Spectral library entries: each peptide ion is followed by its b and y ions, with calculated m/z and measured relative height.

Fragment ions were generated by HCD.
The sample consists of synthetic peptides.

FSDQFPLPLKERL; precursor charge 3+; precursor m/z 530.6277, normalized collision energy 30
132.102 ... 3 = y1;
235.108 ... 36 = b2;
288.203 ... 6 = y2;
350.135 ... 6 = b3;
378.242 ... 60 = y6 2+;
417.246 ... 9 = y3;
434.784 ... 7 = y7 2+;
478.193 ... 21 = b4;
483.311 ... 61 = y8 2+;
545.341 ... 16 = y4;
556.845 ... 60 = y9 2+;
620.874 ... 20 = y10 2+;
625.262 ... 17 = b5;
658.425 ... 12 = y5;
678.388 ... 69 = y11 2+;
721.904 ... 91 = y12 2+;
755.477 ... 100 = y6;
835.398 ... 3 = b7;
868.561 ... 9 = y7;
965.614 ... 80 = y8;
1112.683 ... 7 = y9

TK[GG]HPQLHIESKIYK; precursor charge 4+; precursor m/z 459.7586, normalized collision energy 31
147.113 ... 32 = y1;
212.134 ... 8 = y3 2+;
241.130 ... 3 = b3 2+;
310.176 ... 35 = y2;
319.697 ... 28 = y5 2+;
344.193 ... 9 = b2;
400.216 ... 3 = b9 3+;
410.227 ... 4 = b6 2+;
420.243 ... 4 = y10 3+;
423.260 ... 17 = y3;
440.761 ... 15 = y7 2+;
452.594 ... 94 = y11 3+;
478.757 ... 15 = b7 2+;
481.252 ... 18 = b3;
498.281 ... 54 = y12 3+;
509.290 ... 15 = y8 2+;
535.299 ... 6 = b8 2+;
565.832 ... 16 = y9 2+;
578.993 ... 5 = y13 3+;
599.820 ... 4 = b9 2+;
629.861 ... 7 = y10 2+;
638.387 ... 27 = y5;
678.388 ... 100 = y11 2+;
707.383 ... 4 = b11 2+;
746.917 ... 49 = y12 2+;
767.430 ... 39 = y6;
819.447 ... 6 = b6;
880.514 ... 17 = y7;
1017.573 ... 5 = y8;
1130.657 ... 3 = y9

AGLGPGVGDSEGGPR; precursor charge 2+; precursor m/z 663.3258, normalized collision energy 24
175.119 ... 2 = y1;
242.150 ... 4 = b3;
272.172 ... 2 = y2;
299.171 ... 18 = b4;
329.193 ... 2 = y3;
386.215 ... 6 = y4;
396.224 ... 2 = b5;
453.246 ... 6 = b6;
465.717 ... 1 = y10 2+;
514.244 ... 100 = y11 2+;
515.257 ... 2 = y5;
542.755 ... 100 = y12 2+;
552.314 ... 36 = b7;
599.297 ... 35 = y13 2+;
602.289 ... 7 = y6;
609.336 ... 2 = b8;
627.807 ... 9 = y14 2+;
717.316 ... 6 = y7;
724.362 ... 3 = b9;
774.338 ... 95 = y8;
873.406 ... 11 = y9;
930.428 ... 8 = y10;
940.437 ... 2 = b11;
1027.480 ... 37 = y11;
1084.502 ... 15 = y12

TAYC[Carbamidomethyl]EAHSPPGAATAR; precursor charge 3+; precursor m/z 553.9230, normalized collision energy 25
173.092 ... 22 = b2;
322.180 ... 3 = y7 2+;
336.155 ... 3 = b3;
370.706 ... 19 = y8 2+;
414.222 ... 2 = y9 2+;
418.241 ... 2 = y4;
460.682 ... 3 = b8 2+;
482.752 ... 3 = y10 2+;
489.278 ... 1 = y5;
509.208 ... 2 = b9 2+;
518.270 ... 4 = y11 2+;
546.299 ... 5 = y6;
582.791 ... 7 = y12 2+;
643.352 ... 15 = y7;
662.807 ... 33 = y13 2+;
740.405 ... 15 = y8;
744.338 ... 100 = y14 2+;
779.857 ... 12 = y15 2+;
827.437 ... 5 = y9;
833.325 ... 1 = b7;
920.357 ... 5 = b8

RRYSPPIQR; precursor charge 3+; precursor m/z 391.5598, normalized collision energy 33
157.108 ... 16 = b2 2+;
175.119 ... 69 = y1;
238.640 ... 5 = b3 2+;
257.161 ... 7 = y4 2+;
282.156 ... 23 = b4 2+;
303.178 ... 15 = y2;
305.687 ... 18 = y5 2+;
313.210 ... 3 = b2;
330.682 ... 9 = b5 2+;
379.209 ... 31 = b6 2+;
416.262 ... 25 = y3;
435.751 ... 22 = b7 2+;
499.780 ... 20 = b8 2+;
508.785 ... 11 = y8 2+;
513.314 ... 100 = y4;
610.367 ... 43 = y5;
697.399 ... 9 = y6;
860.462 ... 5 = y7

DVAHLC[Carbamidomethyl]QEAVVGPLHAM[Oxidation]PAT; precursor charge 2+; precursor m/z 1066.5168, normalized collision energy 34
191.103 ... 1 = y2;
215.103 ... 8 = b2;
286.140 ... 3 = b3;
288.155 ... 28 = y3;
423.199 ... 100 = b4;
435.191 ... 14 = y4;
536.283 ... 57 = b5;
562.264 ... 7 = b10 2+;
640.309 ... 3 = b12 2+;
643.287 ... 15 = y6;
696.313 ... 20 = b6;
756.371 ... 2 = y7;
813.906 ... 34 = b15 2+;
824.372 ... 14 = b7;
849.425 ... 32 = b16 2+;
853.424 ... 7 = y8;
910.445 ... 20 = y9;
922.943 ... 24 = b17 2+;
923.951 ... 6 = y17 2+;
953.415 ... 22 = b8;
959.469 ... 3 = y18 2+;
1006.988 ... 4 = b19 2+;
1009.003 ... 2 = y19 2+;
1009.514 ... 10 = y10;
1024.452 ... 34 = b9;
1108.582 ... 4 = y11;
1123.520 ... 29 = b10;
1179.619 ... 3 = y12;
1222.589 ... 22 = b11;
1279.610 ... 9 = b12;
1308.662 ... 2 = y13;
1489.747 ... 4 = b14;
1596.751 ... 2 = y15

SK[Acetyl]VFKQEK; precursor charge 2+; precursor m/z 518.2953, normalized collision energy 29
147.113 ... 19 = y1;
258.145 ... 100 = b2;
276.155 ... 7 = y2;
357.213 ... 36 = b3;
389.727 ... 3 = y6 2+;
404.214 ... 14 = y3;
445.243 ... 2 = b7 2+;
474.779 ... 20 = y7 2+;
504.282 ... 6 = b4;
532.309 ... 17 = y4;
679.377 ... 58 = y5;
760.435 ... 13 = b6;
778.446 ... 92 = y6;
889.478 ... 16 = b7

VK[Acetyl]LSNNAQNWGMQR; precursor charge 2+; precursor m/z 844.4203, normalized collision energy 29
175.119 ... 10 = y1;
270.181 ... 100 = b2;
303.178 ... 4 = y2;
383.265 ... 20 = b3;
434.218 ... 6 = y3;
491.239 ... 35 = y4;
677.319 ... 22 = y5;
769.420 ... 5 = b7;
791.362 ... 34 = y6;
919.420 ... 31 = y7;
990.457 ... 28 = y8;
1104.500 ... 24 = y9;
1218.543 ... 22 = y10;
1305.575 ... 68 = y11;
1418.659 ... 70 = y12

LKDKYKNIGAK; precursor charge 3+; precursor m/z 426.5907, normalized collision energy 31
147.113 ... 25 = y1;
218.150 ... 6 = y2;
242.186 ... 7 = b2;
275.171 ... 20 = y3;
315.700 ... 2 = y6 2+;
357.213 ... 6 = b3;
388.255 ... 12 = y4;
388.737 ... 5 = b6 2+;
397.232 ... 3 = y7 2+;
445.758 ... 4 = b7 2+;
461.279 ... 23 = y8 2+;
502.298 ... 23 = y5;
518.793 ... 78 = y9 2+;
530.811 ... 1 = b9 2+;
566.330 ... 7 = b10 2+;
582.840 ... 100 = y10 2+;
630.393 ... 15 = y6;
648.372 ... 2 = b5;
776.466 ... 3 = b6;
793.457 ... 23 = y7;
921.552 ... 5 = y8;
1036.579 ... 5 = y9

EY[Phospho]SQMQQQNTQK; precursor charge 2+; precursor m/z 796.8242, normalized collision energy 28
147.113 ... 10 = y1;
373.080 ... 33 = b2;
376.219 ... 16 = y3;
460.112 ... 12 = b3;
490.262 ... 39 = y4;
588.170 ... 13 = b4;
618.321 ... 59 = y5;
719.211 ... 13 = b5;
746.379 ... 54 = y6;
874.438 ... 100 = y7;
1005.478 ... 84 = y8;
1133.537 ... 17 = y9;
1220.569 ... 56 = y10

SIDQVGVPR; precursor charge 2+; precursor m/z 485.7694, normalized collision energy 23
175.119 ... 2 = y1;
201.123 ... 37 = b2;
272.172 ... 39 = y2;
316.150 ... 12 = b3;
328.198 ... 2 = y6 2+;
371.240 ... 8 = y3;
385.711 ... 11 = y7 2+;
428.262 ... 100 = y4;
442.253 ... 2 = y8 2+;
444.209 ... 17 = b4;
527.330 ... 37 = y5;
543.277 ... 12 = b5;
600.299 ... 3 = b6;
655.389 ... 16 = y6;
699.367 ... 4 = b7;
770.416 ... 78 = y7

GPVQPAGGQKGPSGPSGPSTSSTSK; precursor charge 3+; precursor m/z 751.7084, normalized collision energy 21
155.081 ... 4 = b2;
254.150 ... 9 = b3;
382.208 ... 37 = b4;
479.261 ... 1 = b5;
518.251 ... 3 = y11 2+;
546.762 ... 1 = y12 2+;
550.298 ... 2 = b6;
609.815 ... 2 = b14 2+;
638.804 ... 2 = y14 2+;
667.315 ... 10 = y15 2+;
730.368 ... 1 = b17 2+;
731.363 ... 2 = y16 2+;
794.389 ... 2 = y8;
795.392 ... 1 = y17 2+;
823.903 ... 2 = y18 2+;
852.413 ... 6 = y19 2+;
887.932 ... 4 = y20 2+;
936.458 ... 100 = y21 2+;
1000.488 ... 6 = y22 2+;
1035.495 ... 1 = y11;
1050.022 ... 3 = y23 2+